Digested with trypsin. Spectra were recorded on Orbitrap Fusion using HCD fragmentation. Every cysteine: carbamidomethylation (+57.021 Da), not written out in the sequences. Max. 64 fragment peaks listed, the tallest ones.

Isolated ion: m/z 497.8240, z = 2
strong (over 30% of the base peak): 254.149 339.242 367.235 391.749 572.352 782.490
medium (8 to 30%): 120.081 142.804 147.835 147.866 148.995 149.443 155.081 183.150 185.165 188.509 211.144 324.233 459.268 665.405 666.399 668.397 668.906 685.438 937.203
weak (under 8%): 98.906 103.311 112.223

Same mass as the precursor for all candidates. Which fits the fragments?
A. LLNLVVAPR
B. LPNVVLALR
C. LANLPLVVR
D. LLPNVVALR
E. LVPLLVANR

Final answer: E, LVPLLVANR. Matched b and y ions per candidate: 0 for A, 1 for B, 0 for C, 1 for D and 5 for E.

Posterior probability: 99%
Fragment matches: 183.150 (internal PL-CO) | 185.165 (a2) | 211.144 (internal PL) | 391.749 (y7^2+) | 459.268 (y4) | 572.352 (y5) | 685.438 (y6) | 782.490 (y7)